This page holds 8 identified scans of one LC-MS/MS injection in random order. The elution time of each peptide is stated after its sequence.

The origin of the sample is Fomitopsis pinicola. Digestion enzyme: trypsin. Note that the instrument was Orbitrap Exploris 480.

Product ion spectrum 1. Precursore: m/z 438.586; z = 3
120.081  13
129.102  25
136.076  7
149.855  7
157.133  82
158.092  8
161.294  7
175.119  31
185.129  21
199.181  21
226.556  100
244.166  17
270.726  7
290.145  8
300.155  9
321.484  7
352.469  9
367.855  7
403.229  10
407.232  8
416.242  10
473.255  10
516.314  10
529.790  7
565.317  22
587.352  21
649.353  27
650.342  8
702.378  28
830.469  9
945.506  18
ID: ALAIDKDALLDR (0.99)
Peak labels: 157.133: a(2); 158.092: y(1)-NH3; 175.119: y(1); 185.129: b(2); 290.145: y(2); 300.155: int(AID); 403.229: y(3); 407.232: y(7)-NH3 2+; 473.255: y(8) 2+; 516.314: y(4); 529.790: y(9) 2+; 565.317: y(10) 2+; 587.352: y(5); 702.378: y(6); 830.469: y(7); 945.506: y(8)
RT (min): 51.5

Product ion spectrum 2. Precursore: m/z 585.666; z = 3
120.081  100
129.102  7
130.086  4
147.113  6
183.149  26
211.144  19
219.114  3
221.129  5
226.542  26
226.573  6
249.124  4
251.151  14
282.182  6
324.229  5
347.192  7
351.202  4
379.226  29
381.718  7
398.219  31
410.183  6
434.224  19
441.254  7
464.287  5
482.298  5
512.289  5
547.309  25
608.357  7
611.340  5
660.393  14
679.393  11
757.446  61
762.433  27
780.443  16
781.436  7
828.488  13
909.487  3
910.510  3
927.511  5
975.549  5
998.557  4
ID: IHFPLATFAPIISAEK (0.99)
Peak labels: 120.081: imm F; 129.102: y(1)-H2O; 130.086: y(1)-NH3; 147.113: y(1); 183.149: int(PL-CO); 211.144: int(PL); 219.114: int(FA); 221.129: int(TF-CO); 249.124: int(TF); 251.151: b(2); 282.182: int(PLA); 324.229: int(PII); 347.192: y(3); 379.226: y(7) 2+; 381.718: b(7)-H2O 2+; 398.219: b(3); 434.224: y(4); 482.298: int(PIISA); 547.309: y(5); 608.357: b(5); 611.340: int(PIISAE); 660.393: y(6); 679.393: b(6); 757.446: y(7); 762.433: b(7)-H2O; 780.443: b(7); 828.488: y(8); 927.511: b(8); 975.549: y(9)
RT (min): 85.1

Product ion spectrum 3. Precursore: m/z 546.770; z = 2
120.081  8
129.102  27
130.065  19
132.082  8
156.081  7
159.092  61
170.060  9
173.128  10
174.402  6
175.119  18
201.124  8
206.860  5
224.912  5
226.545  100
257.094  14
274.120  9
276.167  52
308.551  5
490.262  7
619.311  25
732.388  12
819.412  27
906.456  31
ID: WSSIEVDTR (0.99)
Peak labels: 159.092: imm W; 173.128: int(SI-CO); 175.119: y(1); 201.124: int(SI); 274.120: b(2); 276.167: y(2); 490.262: y(4); 619.311: y(5); 732.388: y(6); 819.412: y(7); 906.456: y(8)
RT (min): 40.8

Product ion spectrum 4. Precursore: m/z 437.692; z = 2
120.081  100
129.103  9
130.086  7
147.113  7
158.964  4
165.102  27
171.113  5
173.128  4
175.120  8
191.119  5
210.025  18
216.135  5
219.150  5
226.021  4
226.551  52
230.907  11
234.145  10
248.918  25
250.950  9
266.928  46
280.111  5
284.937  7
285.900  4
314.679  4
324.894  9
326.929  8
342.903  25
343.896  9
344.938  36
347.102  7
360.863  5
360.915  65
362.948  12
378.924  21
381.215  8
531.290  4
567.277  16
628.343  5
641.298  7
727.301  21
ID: FC(+57.02)GEFSK (0.99)
Peak labels: 120.081: imm F; 129.103: y(1)-H2O; 130.086: y(1)-NH3; 147.113: y(1); 216.135: y(2)-H2O; 234.145: y(2); 280.111: a(2); 347.102: int(C(+57.02)GE); 381.215: y(3); 567.277: y(5); 727.301: y(6)
RT (min): 23.3

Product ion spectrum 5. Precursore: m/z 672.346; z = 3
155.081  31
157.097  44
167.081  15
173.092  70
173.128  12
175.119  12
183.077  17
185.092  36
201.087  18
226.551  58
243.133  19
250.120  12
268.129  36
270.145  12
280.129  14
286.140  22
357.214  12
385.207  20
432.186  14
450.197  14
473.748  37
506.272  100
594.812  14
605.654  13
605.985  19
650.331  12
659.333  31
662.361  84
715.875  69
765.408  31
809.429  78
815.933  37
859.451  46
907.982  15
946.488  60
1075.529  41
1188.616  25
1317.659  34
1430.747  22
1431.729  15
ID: EAPSTVIELEHFGVPFSR (0.99)
Peak labels: 157.097: int(GV); 167.081: int(PS-H2O); 173.092: a(2); 175.119: y(1); 183.077: b(2)-H2O; 185.092: int(PS); 201.087: b(2); 243.133: int(IE); 268.129: int(PST-H2O); 270.145: a(3); 280.129: b(3)-H2O; 286.140: int(PST); 385.207: int(PSTV); 473.748: y(8) 2+; 506.272: y(4); 594.812: y(10) 2+; 605.654: y(16) 3+; 605.985: y(16) 3+ isotope; 650.331: y(11)-H2O 2+; 659.333: y(11) 2+; 662.361: y(6); 715.875: y(12) 2+; 765.408: y(13) 2+; 809.429: y(7); 815.933: y(14) 2+; 859.451: y(15) 2+; 907.982: y(16) 2+; 946.488: y(8); 1075.529: y(9); 1188.616: y(10); 1317.659: y(11); 1430.747: y(12)
RT (min): 82.0

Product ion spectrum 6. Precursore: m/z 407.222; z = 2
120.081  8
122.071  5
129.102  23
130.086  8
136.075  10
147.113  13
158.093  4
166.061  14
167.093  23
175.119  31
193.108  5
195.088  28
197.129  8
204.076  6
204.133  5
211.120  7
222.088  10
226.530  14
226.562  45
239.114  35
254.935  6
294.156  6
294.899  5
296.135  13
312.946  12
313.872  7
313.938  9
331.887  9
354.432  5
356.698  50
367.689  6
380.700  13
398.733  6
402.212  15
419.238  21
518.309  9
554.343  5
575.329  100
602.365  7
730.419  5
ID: THGVPFR (0.99)
Peak labels: 120.081: imm F; 158.093: y(1)-NH3; 167.093: int(HG-CO); 175.119: y(1); 195.088: int(HG); 197.129: int(VP); 211.120: a(2); 239.114: b(2); 294.156: int(HGV); 296.135: b(3); 356.698: y(6) 2+; 402.212: y(3)-NH3; 419.238: y(3); 518.309: y(4); 575.329: y(5)
RT (min): 16.9

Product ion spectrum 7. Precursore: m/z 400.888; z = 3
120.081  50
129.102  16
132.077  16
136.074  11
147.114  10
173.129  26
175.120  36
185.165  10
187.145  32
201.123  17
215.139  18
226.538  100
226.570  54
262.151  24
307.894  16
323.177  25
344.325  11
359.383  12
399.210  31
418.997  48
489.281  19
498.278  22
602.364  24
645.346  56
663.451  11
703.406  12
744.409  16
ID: NQTLVFVHSR (0.99)
Peak labels: 120.081: imm F; 175.120: y(1); 262.151: y(2); 323.177: y(5) 2+; 399.210: y(3); 498.278: y(4); 645.346: y(5); 744.409: y(6)
RT (min): 28.7

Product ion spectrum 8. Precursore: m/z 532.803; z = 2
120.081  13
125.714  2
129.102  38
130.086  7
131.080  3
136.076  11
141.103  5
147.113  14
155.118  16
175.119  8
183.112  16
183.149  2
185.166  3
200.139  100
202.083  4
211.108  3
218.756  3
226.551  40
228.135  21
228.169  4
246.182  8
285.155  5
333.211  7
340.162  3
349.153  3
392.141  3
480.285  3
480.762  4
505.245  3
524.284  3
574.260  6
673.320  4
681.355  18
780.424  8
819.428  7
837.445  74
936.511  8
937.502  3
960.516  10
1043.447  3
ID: KVDFESLVK (0.95)
Peak labels: 120.081: imm F; 129.102: y(1)-H2O; 130.086: y(1)-NH3; 147.113: y(1); 228.169: b(2); 246.182: y(2); 524.284: parent-NH3 2+; 819.428: b(7); 837.445: y(7); 936.511: y(8)
Likely also present: NIGVSNFSVK [z=2] - 228.135: b(2); 285.155: b(3); 480.285: y(4); 681.355: y(6); 780.424: y(7)
RT (min): 45.7